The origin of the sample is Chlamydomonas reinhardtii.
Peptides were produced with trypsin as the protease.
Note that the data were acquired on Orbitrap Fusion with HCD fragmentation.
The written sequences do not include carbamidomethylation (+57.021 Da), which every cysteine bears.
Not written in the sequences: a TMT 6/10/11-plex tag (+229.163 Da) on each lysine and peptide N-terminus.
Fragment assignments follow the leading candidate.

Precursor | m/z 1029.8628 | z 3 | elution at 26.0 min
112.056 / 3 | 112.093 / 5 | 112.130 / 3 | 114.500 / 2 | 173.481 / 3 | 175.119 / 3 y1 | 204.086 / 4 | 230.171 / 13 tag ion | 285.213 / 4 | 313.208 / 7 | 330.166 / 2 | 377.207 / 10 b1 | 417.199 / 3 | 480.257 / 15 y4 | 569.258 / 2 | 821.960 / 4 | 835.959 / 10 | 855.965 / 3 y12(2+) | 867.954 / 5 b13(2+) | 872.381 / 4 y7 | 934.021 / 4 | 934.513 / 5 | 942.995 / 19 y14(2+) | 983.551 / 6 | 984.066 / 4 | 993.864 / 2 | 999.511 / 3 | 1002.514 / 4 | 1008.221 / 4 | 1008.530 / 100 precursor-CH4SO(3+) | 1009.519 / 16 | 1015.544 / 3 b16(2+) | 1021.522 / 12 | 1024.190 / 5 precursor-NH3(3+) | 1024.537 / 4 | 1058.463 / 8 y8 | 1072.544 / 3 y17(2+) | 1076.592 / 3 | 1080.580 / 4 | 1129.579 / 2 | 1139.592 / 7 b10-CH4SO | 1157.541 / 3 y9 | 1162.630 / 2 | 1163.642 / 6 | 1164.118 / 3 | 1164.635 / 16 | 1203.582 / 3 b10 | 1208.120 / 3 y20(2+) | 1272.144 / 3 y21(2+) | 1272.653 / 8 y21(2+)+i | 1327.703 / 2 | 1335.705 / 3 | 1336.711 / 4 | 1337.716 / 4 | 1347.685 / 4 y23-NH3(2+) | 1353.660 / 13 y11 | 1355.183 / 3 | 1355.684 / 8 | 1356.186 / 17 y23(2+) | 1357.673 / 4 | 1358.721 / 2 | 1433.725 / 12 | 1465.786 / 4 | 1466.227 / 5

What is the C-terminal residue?
Arginine (R)

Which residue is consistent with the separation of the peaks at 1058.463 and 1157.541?
Spacing 99.078 -> valine (V), residue mass 99.068.

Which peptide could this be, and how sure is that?
M[Oxidation]PAQGTLSGDSSKPVVWYNDASFR, 99%

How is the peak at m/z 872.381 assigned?
m/z 872.381 represents y7, namely the last 7 residues (YNDASFR), charge 1+.

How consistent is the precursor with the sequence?
theoretical_mz=1029.8585; error=+4.2 ppm.

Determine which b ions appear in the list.
b1, b10, b13 and b16.